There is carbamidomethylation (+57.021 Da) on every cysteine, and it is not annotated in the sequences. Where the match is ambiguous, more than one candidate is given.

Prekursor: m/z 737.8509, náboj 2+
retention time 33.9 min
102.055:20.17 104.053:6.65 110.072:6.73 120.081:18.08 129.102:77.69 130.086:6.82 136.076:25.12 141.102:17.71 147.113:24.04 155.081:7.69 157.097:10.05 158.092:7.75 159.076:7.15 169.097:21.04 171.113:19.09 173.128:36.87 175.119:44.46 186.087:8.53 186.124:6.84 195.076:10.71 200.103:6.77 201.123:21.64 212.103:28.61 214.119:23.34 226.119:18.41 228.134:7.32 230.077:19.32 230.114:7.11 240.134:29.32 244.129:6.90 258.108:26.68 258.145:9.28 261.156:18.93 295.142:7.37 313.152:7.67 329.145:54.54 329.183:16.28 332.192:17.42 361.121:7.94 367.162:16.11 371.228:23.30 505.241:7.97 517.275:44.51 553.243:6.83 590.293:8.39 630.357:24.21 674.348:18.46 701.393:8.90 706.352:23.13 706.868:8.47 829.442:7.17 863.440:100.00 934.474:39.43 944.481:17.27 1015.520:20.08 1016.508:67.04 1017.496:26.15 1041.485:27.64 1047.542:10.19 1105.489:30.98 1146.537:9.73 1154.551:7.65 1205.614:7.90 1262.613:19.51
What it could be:
  VNDMADQALGQANK (confidence 99%)
Molecular formula: C59H99N19O23S
Monoisotopic mass: 1473.6882 Da
Precursor mass error: -0.6 ppm
Bonds covered: 10 of 13
Protein match: Phospholipid scramblase (PANT1444_LOCUS12900, A0A7S0ETC3)
Protein positions: 42-55
Labelled peaks:
M immonium	104.053
y1-H2O	129.102
y1-NH3	130.086
y1	147.113
a2	186.124
b2	214.119
y2-NH3	244.129
y2	261.156
b3	329.145
y3	332.192
NDM internal	361.121
y5	517.275
y6	630.357
y7	701.393
y9	944.481
y10	1015.520

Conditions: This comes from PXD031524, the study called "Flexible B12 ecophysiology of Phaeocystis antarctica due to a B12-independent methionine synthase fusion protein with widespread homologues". Biological source: Phaeocystis antarctica. Proteins were digested with trypsin. For these measurements the instrument was Q Exactive.